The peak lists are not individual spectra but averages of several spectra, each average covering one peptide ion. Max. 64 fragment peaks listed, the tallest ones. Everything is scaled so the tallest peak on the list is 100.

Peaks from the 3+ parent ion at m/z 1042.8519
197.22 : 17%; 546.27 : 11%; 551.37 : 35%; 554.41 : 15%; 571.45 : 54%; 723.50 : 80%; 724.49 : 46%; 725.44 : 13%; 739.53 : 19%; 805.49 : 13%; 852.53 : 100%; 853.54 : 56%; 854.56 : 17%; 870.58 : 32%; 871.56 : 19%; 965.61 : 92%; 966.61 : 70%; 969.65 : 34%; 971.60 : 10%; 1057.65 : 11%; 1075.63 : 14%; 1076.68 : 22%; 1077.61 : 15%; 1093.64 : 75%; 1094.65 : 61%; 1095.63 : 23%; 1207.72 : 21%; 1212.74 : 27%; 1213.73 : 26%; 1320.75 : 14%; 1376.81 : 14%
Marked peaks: 551.37: y4 | 723.50: y6 +AT | 852.53: y7 +E | 965.61: y8 +L | 1093.64: y9 +Q | 1320.75: y11 +NL | 571.45: b5 | 739.53: b7 +PA | 870.58: b8 +M | 969.65: b9 +V | 1212.74: b12 +SGV | 1075.63: y9-H2O | 1076.68: y9-NH3 | 554.41: b5-NH3 | 724.49: y6 isotope | 853.54: y7 isotope | 871.56: b8 isotope | 966.61: y8 isotope | 1077.61: y9-NH3 isotope | 1094.65: y9 isotope | 1213.73: b12 isotope
Possible identities:
#1 KLESLPAMVSGVYSDDNNLQLEATTQFR [90%]
Monoisotopic mass: 3125.5339 Da | Share of listed intensity explained: 86% | Cleavages seen: 11 of 27 | Order not fixed by the main ion series: K1-L5, P6-A7, S10-V12, Y13-N17, N18-L19, A23-T24, T25-R28

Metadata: organism=Zea mays. The method of fragmentation was HCD. Fragment masses are of low resolution, good to about 0.5 m/z.